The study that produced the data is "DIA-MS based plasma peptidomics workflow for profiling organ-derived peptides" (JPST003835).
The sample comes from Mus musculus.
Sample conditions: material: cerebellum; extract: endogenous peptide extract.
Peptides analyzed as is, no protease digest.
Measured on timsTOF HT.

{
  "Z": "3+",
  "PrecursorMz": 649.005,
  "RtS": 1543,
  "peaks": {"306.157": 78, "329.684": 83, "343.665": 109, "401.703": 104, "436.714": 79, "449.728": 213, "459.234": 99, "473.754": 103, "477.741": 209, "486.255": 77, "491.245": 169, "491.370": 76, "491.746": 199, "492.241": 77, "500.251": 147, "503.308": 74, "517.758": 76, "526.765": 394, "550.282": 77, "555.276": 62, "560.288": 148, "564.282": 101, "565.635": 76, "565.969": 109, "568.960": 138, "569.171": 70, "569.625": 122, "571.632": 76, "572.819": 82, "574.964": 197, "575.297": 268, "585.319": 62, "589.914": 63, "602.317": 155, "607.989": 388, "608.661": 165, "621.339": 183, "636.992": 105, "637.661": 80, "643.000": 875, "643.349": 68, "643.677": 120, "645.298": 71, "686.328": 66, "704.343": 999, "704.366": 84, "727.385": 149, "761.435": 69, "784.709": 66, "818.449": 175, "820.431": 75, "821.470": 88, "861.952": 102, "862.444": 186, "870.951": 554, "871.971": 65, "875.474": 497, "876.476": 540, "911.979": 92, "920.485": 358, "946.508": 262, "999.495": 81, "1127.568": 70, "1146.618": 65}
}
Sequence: KQMATSGPPTAGGLRWTVS
Est. probability: 0.99
Not ruled out: none in contention
Modified residues: none; Chemical formula: C84H137N25O26S; Theoretical neutral mass: 1943.9887 Da; Explained intensity: 67%; Bond coverage: 13 of 18; Protein match: Small VCP/p97-interacting protein (Svip, Q3UZP4); Organism: Mus musculus; Measured neutral mass: 1943.993 Da; Residues whose order the peaks leave open: K1-A4, S6-G7, L14-R15
Fragment annotation: 704.34 -> b7; 643.00 -> p-H2O³⁺; 870.95 -> b17²⁺; 876.48 -> y8 iso1; 875.47 -> y8; 526.77 -> b11-H2O²⁺; 920.49 -> b18²⁺; 946.51 -> y9; 449.73 -> b9²⁺; 491.75 -> b10-H2O²⁺ iso1; 862.44 -> b17-NH3²⁺; 621.34 -> y12²⁺; 818.45 -> y7; 491.25 -> b10-H2O²⁺; 727.39 -> b15²⁺; 560.29 -> b5; 500.25 -> b10²⁺; 343.67 -> b7-H2O²⁺; 473.75 -> y9²⁺; 861.95 -> b17-H2O²⁺; 564.28 -> b12²⁺; 459.23 -> b4; 911.98 -> b18-NH3²⁺; 572.82 -> y11²⁺; 999.50 -> b10; 492.24 -> y4; 820.43 -> b16²⁺; 1127.57 -> b12; 761.44 -> y6; 686.33 -> b7-H2O; 555.28 -> b12-H2O²⁺